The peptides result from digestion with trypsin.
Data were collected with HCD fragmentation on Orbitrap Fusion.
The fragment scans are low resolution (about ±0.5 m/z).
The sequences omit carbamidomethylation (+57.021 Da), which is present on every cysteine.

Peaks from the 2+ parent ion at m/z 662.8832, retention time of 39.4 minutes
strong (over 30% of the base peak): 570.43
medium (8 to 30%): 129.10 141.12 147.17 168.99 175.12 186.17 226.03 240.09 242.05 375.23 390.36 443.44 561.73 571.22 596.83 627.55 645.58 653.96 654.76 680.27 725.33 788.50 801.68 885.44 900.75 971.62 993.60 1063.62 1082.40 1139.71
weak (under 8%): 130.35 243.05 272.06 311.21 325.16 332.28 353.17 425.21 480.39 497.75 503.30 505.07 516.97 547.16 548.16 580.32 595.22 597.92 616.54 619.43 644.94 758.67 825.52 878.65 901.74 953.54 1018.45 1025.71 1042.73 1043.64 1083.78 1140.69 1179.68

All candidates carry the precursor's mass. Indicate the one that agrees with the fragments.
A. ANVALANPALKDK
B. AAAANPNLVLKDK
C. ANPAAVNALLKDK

C
The counts of b and y ions that match are 9 for A, 5 for B and 14 for C.

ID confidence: confident
Ions assigned:
147.17: y1
390.36: y3
503.30: y4
616.54: y5
801.68: y7
900.75: y8
971.62: y9
1042.73: y10
1139.71: y11
570.43: y11²⁺
627.55: y12²⁺
186.17: b2
425.21: b5
1063.62: b11
129.10: y1-H2O
1025.71: y10-NH3
168.99: b2-NH3
653.96: p-H2O²⁺
901.74: y8+i
1140.69: y11+i